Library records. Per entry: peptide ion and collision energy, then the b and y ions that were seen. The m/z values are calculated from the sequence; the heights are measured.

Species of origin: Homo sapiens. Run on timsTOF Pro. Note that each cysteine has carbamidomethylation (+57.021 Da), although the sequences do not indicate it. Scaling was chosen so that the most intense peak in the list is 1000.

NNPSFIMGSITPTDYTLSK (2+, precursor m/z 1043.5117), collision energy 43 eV
	{673.330, 1000} = b6
	{560.246, 919} = b5
	{448.277, 908} = y4
	{1413.693, 724} = y13
	{1025.515, 712} = y9
	{804.371, 494} = b7
	{1225.631, 138} = y11
	{924.467, 103} = y8

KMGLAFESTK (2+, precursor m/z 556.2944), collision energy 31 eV
	{682.341, 1000} = y6
	{464.235, 969} = y4
	{852.446, 759} = y8
	{795.425, 544} = y7
	{611.304, 508} = y5
	{983.487, 325} = y9
	{965.476, 314} = b9
	{501.285, 225} = b5
	{864.428, 204} = b8

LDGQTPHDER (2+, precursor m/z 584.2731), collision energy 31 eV
	{882.406, 1000} = y7
	{304.162, 845} = y2
	{939.428, 728} = y8
	{414.198, 699} = b4
	{653.300, 680} = y5
	{556.247, 670} = y4
	{864.385, 631} = b8
	{1054.455, 592} = y9
	{754.348, 243} = y6
	{419.188, 223} = y3
	{749.358, 175} = b7

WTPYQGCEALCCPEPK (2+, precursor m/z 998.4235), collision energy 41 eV
	{244.166, 1000} = y2
	{630.292, 979} = y5
	{676.309, 806} = b5
	{288.134, 775} = b2
	{470.261, 775} = y4
	{1022.404, 755} = b8
	{1093.441, 714} = b9
	{733.330, 653} = b6
	{1103.486, 500} = y9
	{974.443, 316} = y8
	{790.322, 204} = y6
	{1263.517, 92} = y10
	{1320.538, 92} = y11

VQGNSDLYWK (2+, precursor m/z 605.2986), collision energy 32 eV
	{1110.521, 1000} = y9
	{399.199, 797} = b4
	{333.192, 703} = y2
	{496.255, 695} = y3
	{982.463, 617} = y8
	{925.441, 578} = y7
	{609.340, 562} = y4
	{1063.484, 453} = b9
	{811.398, 273} = y6

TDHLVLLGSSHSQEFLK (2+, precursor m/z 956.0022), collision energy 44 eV
	{566.293, 1000} = b5
	{354.141, 889} = b3
	{1160.606, 714} = b11
	{849.483, 667} = b8
	{679.377, 643} = b6
	{1345.711, 643} = y12
	{1023.547, 595} = b10
	{1062.521, 508} = y9
	{467.225, 492} = b4
	{975.489, 476} = y8
	{1119.543, 413} = y10
	{792.461, 389} = b7
	{751.398, 373} = y6
	{1232.627, 214} = y11

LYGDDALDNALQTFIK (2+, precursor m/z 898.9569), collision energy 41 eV
	{260.197, 1000} = y2
	{636.372, 475} = y5
	{508.313, 373} = y4
	{749.456, 352} = y6
	{635.267, 339} = b6
	{1348.711, 280} = y12
	{820.493, 263} = y7
	{1049.563, 157} = y9
	{1161.542, 148} = b11

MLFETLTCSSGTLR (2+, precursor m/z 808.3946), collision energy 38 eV
	{622.291, 1000} = b5
	{392.200, 900} = b3
	{620.336, 858} = y6
	{780.367, 608} = y7
	{881.415, 525} = y8
	{1371.657, 483} = y12
	{521.243, 425} = b4
	{1224.589, 367} = y11
	{994.499, 333} = y9
	{1095.546, 208} = y10
	{1227.538, 167} = b11